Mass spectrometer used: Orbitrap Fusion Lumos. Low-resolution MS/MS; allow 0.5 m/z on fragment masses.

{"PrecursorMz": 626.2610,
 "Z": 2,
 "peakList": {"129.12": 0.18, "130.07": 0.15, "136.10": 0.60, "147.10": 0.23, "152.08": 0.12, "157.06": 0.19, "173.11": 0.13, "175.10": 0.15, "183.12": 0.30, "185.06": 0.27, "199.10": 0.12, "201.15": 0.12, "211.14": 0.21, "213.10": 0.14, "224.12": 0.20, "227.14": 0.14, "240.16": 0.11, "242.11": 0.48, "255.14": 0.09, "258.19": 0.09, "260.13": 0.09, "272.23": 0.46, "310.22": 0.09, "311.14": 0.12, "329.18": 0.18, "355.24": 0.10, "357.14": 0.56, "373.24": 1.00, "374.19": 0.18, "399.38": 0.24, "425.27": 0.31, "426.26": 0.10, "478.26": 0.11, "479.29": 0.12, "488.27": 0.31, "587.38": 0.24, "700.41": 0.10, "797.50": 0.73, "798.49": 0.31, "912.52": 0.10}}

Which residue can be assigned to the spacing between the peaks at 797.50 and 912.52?
Difference 115.02, in line with aspartate (D) (residue mass 115.03).

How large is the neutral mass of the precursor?
In daltons, 1250.507, from (m/z − 1.00728) × 2.

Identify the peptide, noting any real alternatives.
S[Phospho]DGDPIVDPEK - 99%

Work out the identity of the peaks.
{"373.24": "y3", "797.50": "y7", "357.14": "b4-H3PO4", "242.11": "b3-H3PO4", "798.49": "y7 13C", "488.27": "y4", "185.06": "b2-H3PO4", "399.38": "y7^2", "587.38": "y5", "147.10": "y1", "129.12": "y1-H2O", "374.19": "y3 13C", "700.41": "y6", "912.52": "y8", "355.24": "y3-H2O", "258.19": "y2-H2O", "255.14": "a2"}

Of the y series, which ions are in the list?
y1, y3, y4, y5, y6, y7 and y8.

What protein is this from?
SWI/SNF complex subunit SMARCC2 (Smarcc2, Q6PDG5), residues 813 to 823.